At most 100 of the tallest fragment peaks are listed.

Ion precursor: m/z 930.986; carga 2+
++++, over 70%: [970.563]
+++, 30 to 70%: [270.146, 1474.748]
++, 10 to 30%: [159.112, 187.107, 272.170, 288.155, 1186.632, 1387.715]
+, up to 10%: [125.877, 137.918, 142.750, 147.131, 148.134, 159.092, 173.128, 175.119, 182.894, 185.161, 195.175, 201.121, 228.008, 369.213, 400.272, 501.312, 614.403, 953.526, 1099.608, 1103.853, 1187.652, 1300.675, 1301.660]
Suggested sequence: SVTVSSNSEPSTALTKPR
Probability: 99%
Chemical formula: C77H133N23O30; Monoisotopic mass: 1859.9589 Da; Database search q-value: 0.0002; Neutral mass: 1859.957 Da; Residues whose order the peaks leave open: S1-V2, P10-A13
Annotated peaks:
y9	970.563
y14	1474.748
b3-H2O	270.146
b3	288.155
y13	1387.715
a2	159.112
y2	272.170
y11	1186.632
b2	187.107
y12	1300.675
y10	1099.608
b4-H2O	369.213
internal VT-CO	173.128
y4	501.312
y3	400.272
y1	175.119
y5	614.403
internal VT	201.121
y9-NH3	953.526

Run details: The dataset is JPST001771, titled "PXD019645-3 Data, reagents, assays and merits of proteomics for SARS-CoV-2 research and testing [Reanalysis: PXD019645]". Sample conditions: material: cells. Enzyme used for proteolysis: trypsin. The mass spectrometer used for acquisition was Orbitrap Fusion Lumos.